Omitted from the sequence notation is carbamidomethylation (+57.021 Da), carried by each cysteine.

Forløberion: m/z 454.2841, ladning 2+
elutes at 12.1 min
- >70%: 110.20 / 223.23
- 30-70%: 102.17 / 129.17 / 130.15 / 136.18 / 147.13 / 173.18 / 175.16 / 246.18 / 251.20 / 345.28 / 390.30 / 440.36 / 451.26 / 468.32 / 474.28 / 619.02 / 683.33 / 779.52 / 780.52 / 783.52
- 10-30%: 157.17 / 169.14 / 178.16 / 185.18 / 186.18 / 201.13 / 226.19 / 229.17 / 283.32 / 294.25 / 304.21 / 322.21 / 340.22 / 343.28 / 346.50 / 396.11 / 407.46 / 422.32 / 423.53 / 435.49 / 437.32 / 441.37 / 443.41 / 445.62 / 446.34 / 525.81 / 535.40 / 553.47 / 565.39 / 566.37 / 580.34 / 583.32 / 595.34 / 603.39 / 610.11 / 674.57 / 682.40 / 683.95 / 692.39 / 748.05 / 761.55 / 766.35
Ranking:
- KPELPPVK (prob. 0.99)
Modified residues: none; Formula: C43H74N10O11; Intensity explained: 32%; Backbone bonds with an ion: 7 of 7; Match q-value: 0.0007; Protein: Titin (TTN, Q8WZ42); Location: 11640-11647; Taxon: Homo sapiens; Observed mass: 906.554 Da
Matched peaks:
* 147.13 = y1
* 246.18 = y2
* 343.28 = y3
* 440.36 = y4
* 553.47 = y5
* 682.40 = y6
* 779.52 = y7
* 390.30 = y7^2
* 226.19 = b2
* 468.32 = b4
* 565.39 = b5
* 761.55 = b7
* 129.17 = y1-H2O
* 229.17 = y2-NH3
* 445.62 = parent-H2O^2
* 441.37 = y4 M+1
* 566.37 = b5 M+1
* 780.52 = y7 M+1

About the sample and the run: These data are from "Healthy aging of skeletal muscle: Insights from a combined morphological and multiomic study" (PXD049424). Sample organism: Homo sapiens. The sample: material: skeletal muscle biopsy; clinical group: healthy (no neuromuscular disorder); extract: whole tissue protein lysate, tryptic digest. The peptides come from proteins digested with trypsin. Which instrument and fragmentation? Orbitrap Fusion Lumos and HCD. Fragment masses are of low resolution, good to about 0.5 m/z.